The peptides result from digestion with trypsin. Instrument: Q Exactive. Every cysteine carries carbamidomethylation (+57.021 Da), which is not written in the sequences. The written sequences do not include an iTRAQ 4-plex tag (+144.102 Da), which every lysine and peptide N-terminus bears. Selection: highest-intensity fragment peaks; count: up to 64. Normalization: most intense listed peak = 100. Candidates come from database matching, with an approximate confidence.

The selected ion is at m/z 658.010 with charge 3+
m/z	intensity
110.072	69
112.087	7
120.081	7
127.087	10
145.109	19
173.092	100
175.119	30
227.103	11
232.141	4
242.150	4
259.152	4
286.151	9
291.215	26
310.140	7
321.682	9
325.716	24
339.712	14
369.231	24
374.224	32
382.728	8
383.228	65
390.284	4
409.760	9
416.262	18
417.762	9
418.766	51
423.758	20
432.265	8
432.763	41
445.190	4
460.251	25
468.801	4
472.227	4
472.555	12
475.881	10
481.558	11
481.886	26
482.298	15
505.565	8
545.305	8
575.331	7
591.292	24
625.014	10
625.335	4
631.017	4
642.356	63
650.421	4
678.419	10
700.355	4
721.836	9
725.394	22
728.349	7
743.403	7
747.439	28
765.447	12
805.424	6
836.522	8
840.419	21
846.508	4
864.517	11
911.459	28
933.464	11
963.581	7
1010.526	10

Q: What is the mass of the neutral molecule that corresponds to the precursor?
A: First m/z − 1.00728, then × 3: 1971.008 Da.

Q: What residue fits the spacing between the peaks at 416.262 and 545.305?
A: With a residue mass of 129.043, glutamate (E) matches the gap of 129.043.

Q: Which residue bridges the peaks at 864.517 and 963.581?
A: The separation is 99.064, consistent with valine (V) at residue mass 99.068.

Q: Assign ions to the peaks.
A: 175.119 -> y1, 416.262 -> y3, 545.305 -> y4, 642.356 -> y5, 321.682 -> y5^2+, 678.419 -> b4, 339.712 -> b4^2+, 765.447 -> b5, 383.228 -> b5^2+, 864.517 -> b6, 432.763 -> b6^2+, 963.581 -> b7, 482.298 -> b7^2+, 575.331 -> b9^2+, 286.151 -> y2-17, 625.335 -> y5-17, 725.394 -> y6-98, 840.419 -> y7-98, 911.459 -> y8-98, 1010.526 -> y9-98, 747.439 -> b5-18, 374.224 -> b5-18^2+, 846.508 -> b6-18, 423.758 -> b6-18^2+, 650.421 -> a4, 836.522 -> a6, 227.103 -> int. PE, 242.150 -> int. LQ, 112.087 -> immonium R-17, 120.081 -> immonium F, 145.109 -> cleaved tag

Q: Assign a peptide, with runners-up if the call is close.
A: GKGFSVVADT[Phospho]PELQR (near certain)

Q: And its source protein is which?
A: LIM and SH3 domain protein 1 (Lasp1, Q61792), residues 95 to 109.